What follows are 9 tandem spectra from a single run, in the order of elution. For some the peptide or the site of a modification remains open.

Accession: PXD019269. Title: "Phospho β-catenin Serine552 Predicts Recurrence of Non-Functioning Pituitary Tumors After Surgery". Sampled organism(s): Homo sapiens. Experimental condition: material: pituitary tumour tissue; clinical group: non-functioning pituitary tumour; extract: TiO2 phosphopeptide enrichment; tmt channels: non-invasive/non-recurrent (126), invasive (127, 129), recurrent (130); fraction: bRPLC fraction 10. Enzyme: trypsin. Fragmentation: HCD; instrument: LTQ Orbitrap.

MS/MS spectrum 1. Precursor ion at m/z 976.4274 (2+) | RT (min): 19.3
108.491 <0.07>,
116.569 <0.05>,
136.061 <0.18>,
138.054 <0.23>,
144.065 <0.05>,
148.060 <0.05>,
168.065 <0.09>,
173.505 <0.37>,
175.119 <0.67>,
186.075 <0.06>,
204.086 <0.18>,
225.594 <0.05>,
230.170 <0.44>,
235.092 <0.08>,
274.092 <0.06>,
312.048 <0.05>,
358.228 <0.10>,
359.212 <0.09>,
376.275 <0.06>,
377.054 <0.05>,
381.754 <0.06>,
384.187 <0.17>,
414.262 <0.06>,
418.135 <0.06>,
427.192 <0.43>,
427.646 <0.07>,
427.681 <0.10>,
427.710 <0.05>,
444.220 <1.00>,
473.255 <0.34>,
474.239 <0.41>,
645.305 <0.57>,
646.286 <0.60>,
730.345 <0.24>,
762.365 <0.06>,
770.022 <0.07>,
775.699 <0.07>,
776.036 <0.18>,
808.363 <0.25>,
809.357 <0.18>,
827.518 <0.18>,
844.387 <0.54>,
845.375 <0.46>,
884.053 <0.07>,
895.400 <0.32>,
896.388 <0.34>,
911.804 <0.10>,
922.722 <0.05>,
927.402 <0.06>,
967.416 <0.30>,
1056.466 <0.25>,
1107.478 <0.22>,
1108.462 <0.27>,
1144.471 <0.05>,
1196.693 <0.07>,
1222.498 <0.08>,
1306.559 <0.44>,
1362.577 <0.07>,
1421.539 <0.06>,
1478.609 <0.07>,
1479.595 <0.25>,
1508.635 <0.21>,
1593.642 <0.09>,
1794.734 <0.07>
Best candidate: [TMT6plex]-Q[Deamidated]DGDYSPDNSAQPGDR
Confidence: secure
Mass error: +0.4 ppm | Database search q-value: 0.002 | Stretches of unproven order: G3-D4, P7-D8, S10-Q12, P13-D15
Ions assigned: y1 (175.119), tag ion (230.170), b1 (359.212), int SAQP (384.187), y4-NH3 (427.192), y4 (444.220), b2 (474.239), b4 (646.286), y7 (730.345), b5 (809.357), y8 (844.387), b6 (896.388), prec-H2O++ (967.416), y10 (1056.466), b8 (1108.462), b9 (1222.498), y12 (1306.559), b11-H2O (1362.577), y14 (1478.609), b12 (1508.635), y15 (1593.642)

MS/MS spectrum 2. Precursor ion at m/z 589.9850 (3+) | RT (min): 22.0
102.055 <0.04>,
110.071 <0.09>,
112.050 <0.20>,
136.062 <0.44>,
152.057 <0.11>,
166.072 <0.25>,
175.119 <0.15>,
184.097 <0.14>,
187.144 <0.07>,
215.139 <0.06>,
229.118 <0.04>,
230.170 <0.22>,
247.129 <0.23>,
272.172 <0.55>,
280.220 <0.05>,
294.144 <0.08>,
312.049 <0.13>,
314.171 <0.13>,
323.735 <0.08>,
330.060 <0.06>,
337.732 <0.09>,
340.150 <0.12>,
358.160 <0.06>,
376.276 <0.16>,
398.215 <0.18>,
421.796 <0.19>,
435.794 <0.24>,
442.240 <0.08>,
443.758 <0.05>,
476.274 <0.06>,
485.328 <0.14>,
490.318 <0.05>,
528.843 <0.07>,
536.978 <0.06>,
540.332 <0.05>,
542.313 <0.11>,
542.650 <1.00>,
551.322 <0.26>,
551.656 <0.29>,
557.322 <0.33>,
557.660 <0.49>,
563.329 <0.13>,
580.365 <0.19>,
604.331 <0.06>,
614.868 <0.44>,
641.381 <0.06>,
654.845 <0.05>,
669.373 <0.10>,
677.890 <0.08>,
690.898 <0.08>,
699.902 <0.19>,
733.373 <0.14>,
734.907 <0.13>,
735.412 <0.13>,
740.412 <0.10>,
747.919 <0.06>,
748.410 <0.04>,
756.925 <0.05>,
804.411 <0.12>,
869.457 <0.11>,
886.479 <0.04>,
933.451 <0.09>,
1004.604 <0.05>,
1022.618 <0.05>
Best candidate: [TMT6plex]-K[TMT6plex]SPVVSGDTS[Phospho]PR
Confidence: probable
Mass error: -0.1 ppm | Cleavage: one end was not made by the enzyme | Stretches of unproven order: K1-S2, P3-V4, G7-D8, T9-S10
Ions assigned: y1 (175.119), tag ion (230.170), y2 (272.172), b2++ (337.732), b4++ (435.794), y4-H3PO4 (442.240), b5++ (485.328), b6++ (528.843), prec-H3PO4+++ (557.322), prec-H3PO4+++ 13C (557.660), b8++ (614.868), b10-H3PO4++ (699.902)

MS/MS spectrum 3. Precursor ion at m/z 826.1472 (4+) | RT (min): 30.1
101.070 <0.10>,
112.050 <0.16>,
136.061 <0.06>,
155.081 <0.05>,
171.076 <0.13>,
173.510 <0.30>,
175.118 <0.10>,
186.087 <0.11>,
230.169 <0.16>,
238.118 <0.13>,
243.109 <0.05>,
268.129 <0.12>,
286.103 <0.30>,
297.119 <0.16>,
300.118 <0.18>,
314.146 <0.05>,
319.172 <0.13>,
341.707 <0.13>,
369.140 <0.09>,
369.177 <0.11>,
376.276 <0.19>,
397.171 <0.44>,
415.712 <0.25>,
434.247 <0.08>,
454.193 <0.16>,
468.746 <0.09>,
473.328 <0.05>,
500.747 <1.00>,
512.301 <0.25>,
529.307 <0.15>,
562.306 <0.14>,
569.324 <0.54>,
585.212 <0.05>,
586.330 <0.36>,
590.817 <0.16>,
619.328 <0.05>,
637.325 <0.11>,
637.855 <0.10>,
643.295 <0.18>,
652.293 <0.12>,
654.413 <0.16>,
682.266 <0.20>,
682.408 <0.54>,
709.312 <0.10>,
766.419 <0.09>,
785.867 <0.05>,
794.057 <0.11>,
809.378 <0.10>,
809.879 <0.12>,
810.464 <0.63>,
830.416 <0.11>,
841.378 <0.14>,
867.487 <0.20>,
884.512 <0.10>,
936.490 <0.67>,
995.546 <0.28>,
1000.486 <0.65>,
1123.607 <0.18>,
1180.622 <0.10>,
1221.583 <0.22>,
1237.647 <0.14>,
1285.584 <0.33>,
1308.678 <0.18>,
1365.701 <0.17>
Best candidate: [TMT6plex]-GPQGLQGQQGGAGPTGPP[Oxidation]GEP[Oxidation]GDP[Oxidation]GPM[Oxidation]GPIGSR
Confidence: uncertain
Lower-ranked matches: [TMT6plex]-GPQGLQGQQGGAGPTGPP[Oxidation]GEP[Oxidation]GDP[Oxidation]GP[Oxidation]MGPIGSR - outside chance
The peaks do not settle the modification site.
Ions assigned, taking the likeliest candidate: imm Q (101.070), int GP (155.081), int P[Oxidation]G (171.076), y1 (175.118), int QG (186.087), tag ion (230.169), int QGG (243.109), int GPP[Oxidation] (268.129), int P[Oxidation]GD (286.103), int P[Oxidation]GE (300.118), int QGQ (314.146), y3 (319.172), int TGPP[Oxidation] (369.177), int PP[Oxidation]GE (397.171), y8++ (415.712), y10-CH4SO++ (468.746), y10++ (500.747), b3 (512.301), y5 (529.307), b4 (569.324), int P[Oxidation]GEP[Oxidation]GD (585.212), y6 (586.330), y13++ (643.295), a5 (654.413), b5 (682.408), y8-CH4SO (766.419), y17-CH4SO++ (809.378), y17-CH4SO++ 13C (809.879), b6 (810.464), y8 (830.416), y17++ (841.378), b7 (867.487), y10-CH4SO (936.490), b8 (995.546), y10 (1000.486), b9 (1123.607), b10 (1180.622), y13-CH4SO (1221.583), b11 (1237.647), y13 (1285.584), b12 (1308.678), b13 (1365.701)

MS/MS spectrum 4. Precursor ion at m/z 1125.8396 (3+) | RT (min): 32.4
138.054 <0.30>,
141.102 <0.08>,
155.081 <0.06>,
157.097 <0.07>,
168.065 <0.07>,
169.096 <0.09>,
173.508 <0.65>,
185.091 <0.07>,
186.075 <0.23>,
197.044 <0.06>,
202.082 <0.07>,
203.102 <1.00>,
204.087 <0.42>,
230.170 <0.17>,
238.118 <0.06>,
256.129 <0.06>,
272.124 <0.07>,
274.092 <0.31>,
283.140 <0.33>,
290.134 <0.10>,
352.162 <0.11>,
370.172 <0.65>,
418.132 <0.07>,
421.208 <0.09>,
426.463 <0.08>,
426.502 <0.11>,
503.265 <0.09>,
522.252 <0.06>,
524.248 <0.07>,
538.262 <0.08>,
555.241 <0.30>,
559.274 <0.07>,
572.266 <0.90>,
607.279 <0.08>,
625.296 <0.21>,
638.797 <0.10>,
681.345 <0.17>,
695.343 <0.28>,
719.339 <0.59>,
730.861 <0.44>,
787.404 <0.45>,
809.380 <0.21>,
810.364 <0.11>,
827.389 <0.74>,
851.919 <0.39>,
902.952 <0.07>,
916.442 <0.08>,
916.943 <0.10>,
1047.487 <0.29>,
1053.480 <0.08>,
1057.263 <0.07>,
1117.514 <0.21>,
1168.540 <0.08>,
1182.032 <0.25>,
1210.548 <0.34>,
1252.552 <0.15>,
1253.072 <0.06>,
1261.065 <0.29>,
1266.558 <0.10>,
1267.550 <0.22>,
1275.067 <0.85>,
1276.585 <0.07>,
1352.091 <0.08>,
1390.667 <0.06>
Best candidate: [TMT6plex]-GSETDGRDQTIALEEC[Carbamidomethyl]NQEGEPGTPANSPS
Confidence: secure
Mass error: -1.1 ppm | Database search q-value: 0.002 | Cleavage: one end was not made by the enzyme | Stretches of unproven order: G1-E3, T4-D5, G6-D8, Q9-T10, C16-N17, P22-G23, P25-N27, P29-S30
Ions assigned: int PA-CO (141.102), int PG (155.081), int PA (169.096), y2-H2O (185.091), int NS (202.082), y2 (203.102), tag ion (230.170), int PGT-H2O (238.118), int PGT (256.129), y3-H2O (272.124), int PAN (283.140), y3 (290.134), int PANS (370.172), b3 (503.265), b8++ (524.248), int PGTPAN (538.262), y6-NH3 (555.241), y6 (572.266), b10++ (638.797), b11++ (695.343), b5 (719.339), b12++ (730.861), b13++ (787.404), y9-H2O (809.380), y9-NH3 (810.364), y9 (827.389), b14++ (851.919), b15++ (916.442), b15++ 13C (916.943), b8 (1047.487), b17++ (1053.480), b18++ (1117.514), b19++ (1182.032), b20++ (1210.548), y13-H2O (1252.552), b21-NH3++ (1266.558), b21++ (1275.067), b10 (1276.585), b23++ (1352.091)

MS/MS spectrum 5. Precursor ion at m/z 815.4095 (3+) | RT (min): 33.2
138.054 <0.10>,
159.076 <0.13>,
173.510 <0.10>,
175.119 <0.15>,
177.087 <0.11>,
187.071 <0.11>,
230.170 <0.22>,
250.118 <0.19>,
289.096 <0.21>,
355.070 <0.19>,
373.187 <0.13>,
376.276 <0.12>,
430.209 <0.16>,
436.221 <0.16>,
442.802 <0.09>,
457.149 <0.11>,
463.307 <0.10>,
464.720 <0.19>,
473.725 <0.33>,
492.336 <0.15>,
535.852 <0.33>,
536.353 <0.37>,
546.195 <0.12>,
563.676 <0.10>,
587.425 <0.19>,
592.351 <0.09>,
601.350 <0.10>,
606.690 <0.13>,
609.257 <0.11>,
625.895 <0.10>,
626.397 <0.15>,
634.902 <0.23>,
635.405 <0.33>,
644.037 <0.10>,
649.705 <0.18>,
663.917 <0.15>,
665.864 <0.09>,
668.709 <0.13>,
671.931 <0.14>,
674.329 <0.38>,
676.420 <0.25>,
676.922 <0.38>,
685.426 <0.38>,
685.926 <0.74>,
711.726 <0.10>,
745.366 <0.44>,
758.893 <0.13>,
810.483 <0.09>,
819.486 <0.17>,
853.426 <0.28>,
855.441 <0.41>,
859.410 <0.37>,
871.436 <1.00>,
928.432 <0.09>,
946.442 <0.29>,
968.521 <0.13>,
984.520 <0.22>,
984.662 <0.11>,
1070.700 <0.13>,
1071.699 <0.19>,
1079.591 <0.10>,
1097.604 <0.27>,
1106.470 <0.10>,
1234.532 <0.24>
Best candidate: [TMT6plex]-NTNDANSC[Carbamidomethyl]QIIIP[Oxidation]QNQVNR
Confidence: favoured
Ions assigned: y1 (175.119), tag ion (230.170), y7++ (436.221), b4 (674.329), b5 (745.366), b6 (859.410), y7 (871.436), b7-H2O (928.432), b7 (946.442), y8 (984.520), y9 (1097.604), b8 (1106.470), b9 (1234.532)

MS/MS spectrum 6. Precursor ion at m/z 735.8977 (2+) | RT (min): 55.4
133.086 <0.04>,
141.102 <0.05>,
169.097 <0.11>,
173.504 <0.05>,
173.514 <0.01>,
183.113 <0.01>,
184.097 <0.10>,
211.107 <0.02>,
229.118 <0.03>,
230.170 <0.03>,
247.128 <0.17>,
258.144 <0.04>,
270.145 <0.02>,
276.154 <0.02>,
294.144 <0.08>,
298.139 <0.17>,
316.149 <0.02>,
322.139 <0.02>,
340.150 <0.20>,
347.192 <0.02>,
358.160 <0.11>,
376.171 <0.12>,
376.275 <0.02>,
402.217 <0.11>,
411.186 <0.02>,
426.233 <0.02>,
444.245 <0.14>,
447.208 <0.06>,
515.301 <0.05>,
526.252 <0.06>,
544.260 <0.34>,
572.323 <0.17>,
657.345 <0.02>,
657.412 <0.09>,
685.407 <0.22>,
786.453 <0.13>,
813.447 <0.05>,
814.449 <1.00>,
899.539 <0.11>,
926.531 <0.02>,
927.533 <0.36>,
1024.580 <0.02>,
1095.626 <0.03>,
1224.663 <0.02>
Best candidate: [TMT6plex]-HVQYGNVPAVSA
Confidence: favoured
Ions assigned: tag ion (230.170), y3-H2O (258.144), y3 (276.154), y4 (347.192), y5-H2O (426.233), y5 (444.245)

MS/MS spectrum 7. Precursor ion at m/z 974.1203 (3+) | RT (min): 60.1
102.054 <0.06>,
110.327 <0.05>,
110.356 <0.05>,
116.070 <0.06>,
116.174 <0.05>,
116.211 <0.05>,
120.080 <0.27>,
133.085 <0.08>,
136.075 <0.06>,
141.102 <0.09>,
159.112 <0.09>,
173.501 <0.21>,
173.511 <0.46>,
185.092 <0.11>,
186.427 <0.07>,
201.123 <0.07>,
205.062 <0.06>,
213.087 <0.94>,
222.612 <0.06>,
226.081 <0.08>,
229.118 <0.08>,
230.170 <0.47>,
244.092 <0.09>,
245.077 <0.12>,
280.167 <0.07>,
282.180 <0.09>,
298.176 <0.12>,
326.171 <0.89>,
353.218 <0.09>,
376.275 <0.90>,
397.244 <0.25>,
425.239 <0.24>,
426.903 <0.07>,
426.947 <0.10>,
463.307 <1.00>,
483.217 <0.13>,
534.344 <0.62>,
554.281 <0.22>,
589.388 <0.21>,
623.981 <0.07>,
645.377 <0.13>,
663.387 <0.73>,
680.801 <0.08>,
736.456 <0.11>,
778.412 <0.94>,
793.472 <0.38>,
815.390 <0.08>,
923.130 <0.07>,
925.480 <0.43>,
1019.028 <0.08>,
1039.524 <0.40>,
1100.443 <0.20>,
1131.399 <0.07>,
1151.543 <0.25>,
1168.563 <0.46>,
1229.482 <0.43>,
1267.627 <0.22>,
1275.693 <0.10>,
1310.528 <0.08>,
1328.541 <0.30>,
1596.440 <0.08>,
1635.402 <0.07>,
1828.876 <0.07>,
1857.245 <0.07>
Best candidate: APLATGEDDDDEVPDLVENFDEASK[TMT6plex]
Confidence: secure
Mass error: +1.5 ppm | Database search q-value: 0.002 | Stretches of unproven order: A1-L3, T5-D11, P14-L16
Ions assigned: imm E (102.054), imm F (120.080), a2 (141.102), int PD-CO (185.092), int EV-CO (201.123), int PD (213.087), int EN-H2O (226.081), int EV (229.118), tag ion (230.170), int EN (244.092), int ED (245.077), b3 (282.180), int EVP (326.171), b4 (353.218), y1 (376.275), int VPDL (425.239), y2 (463.307), y3 (534.344), int PDLVE (554.281), y4-H2O (645.377), y4 (663.387), y5 (778.412), y6 (925.480), y7 (1039.524), b11 (1100.443), y8-NH3 (1151.543), y8 (1168.563), b12 (1229.482), y9 (1267.627), b13-H2O (1310.528), b13 (1328.541)

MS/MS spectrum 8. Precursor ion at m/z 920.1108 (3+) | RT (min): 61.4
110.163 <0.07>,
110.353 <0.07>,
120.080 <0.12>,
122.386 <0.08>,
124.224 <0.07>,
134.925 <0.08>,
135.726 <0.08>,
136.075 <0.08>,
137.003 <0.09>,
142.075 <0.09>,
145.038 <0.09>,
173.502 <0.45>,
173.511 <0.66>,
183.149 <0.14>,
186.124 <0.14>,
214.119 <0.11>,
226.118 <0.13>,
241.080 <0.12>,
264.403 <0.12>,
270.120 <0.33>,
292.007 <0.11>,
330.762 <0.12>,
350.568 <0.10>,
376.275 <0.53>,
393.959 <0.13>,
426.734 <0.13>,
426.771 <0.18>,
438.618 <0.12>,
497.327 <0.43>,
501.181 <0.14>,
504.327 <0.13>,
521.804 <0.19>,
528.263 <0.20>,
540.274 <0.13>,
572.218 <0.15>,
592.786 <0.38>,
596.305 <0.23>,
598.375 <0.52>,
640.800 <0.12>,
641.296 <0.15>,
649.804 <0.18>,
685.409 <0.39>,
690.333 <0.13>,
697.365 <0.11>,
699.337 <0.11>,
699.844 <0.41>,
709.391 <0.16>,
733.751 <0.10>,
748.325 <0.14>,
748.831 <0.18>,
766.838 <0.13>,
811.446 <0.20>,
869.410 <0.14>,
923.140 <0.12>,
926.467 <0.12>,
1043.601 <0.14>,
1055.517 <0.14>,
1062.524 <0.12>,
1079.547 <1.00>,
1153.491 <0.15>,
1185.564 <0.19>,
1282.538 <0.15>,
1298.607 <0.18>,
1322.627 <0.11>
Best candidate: [TMT6plex]-GPLTSGS[Phospho]DEENVALPLGDNVLTHN
Confidence: probable
Lower-ranked matches: [TMT6plex]-GPLTS[Phospho]GSDEENVALPLGDNVLTHN - outside chance
The peaks do not settle the modification site.
Mass error: +1.6 ppm | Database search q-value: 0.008 | Cleavage: one end was not made by the enzyme | Stretches of unproven order: G1-L3, G6-E9, N11-L14, P15-L16, G17-D18, N19-T22, H23-N24
Ions assigned, taking the likeliest candidate: y2 (270.120), b3 (497.327), y10++ (540.274), int PLGDNV (596.305), b4 (598.375), b5 (685.409), y6 (697.365), b7-H3PO4 (811.446), y8 (869.410), b8-H3PO4 (926.467), b9-H3PO4 (1055.517), y10-NH3 (1062.524), y10 (1079.547), b9 (1153.491), b10 (1282.538), b11-H3PO4 (1298.607)

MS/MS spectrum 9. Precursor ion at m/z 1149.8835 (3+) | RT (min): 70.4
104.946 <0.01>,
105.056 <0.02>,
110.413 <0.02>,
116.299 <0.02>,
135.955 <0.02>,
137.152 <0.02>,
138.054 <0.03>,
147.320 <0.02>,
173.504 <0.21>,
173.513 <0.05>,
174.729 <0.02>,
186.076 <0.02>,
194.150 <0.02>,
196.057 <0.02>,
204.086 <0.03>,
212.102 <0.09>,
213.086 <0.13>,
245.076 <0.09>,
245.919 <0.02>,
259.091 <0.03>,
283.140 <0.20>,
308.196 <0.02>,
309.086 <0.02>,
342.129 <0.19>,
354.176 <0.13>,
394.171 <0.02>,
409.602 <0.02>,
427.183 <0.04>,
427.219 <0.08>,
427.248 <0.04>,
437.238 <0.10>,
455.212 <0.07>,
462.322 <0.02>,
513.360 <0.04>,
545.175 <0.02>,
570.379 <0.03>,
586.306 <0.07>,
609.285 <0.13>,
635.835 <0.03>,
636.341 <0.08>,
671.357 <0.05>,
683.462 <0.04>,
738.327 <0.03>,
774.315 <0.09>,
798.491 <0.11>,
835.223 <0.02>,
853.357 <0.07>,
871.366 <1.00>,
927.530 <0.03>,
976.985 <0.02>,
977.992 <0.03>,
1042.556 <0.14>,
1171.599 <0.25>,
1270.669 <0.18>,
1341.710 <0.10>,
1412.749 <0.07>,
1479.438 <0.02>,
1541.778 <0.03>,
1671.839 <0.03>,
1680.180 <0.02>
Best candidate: [TMT6plex]-LGLGIDEDEVAAEEPNAAVPDEIPPLEGDED
Confidence: probable
Mass error: -0.5 ppm | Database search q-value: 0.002 | Cleavage: one end was not made by the enzyme | Stretches of unproven order: L1-L3, E14-I23, P25-D31
Ions assigned: int PN (212.102), int PD (213.086), y2-H2O (245.076), int EE (259.091), int PNA (283.140), int IPP (308.196), int PDE (342.129), int PNAA (354.176), int AEEP (427.183), int EIPP (437.238), int PDEI (455.212), b3 (513.360), b4 (570.379), int PPLEGD (609.285), b5 (683.462), y7 (774.315), b6 (798.491), y8-H2O (853.357), y8 (871.366), b7 (927.530), b8 (1042.556), b9 (1171.599), b10 (1270.669), b11 (1341.710), b12 (1412.749), b13 (1541.778)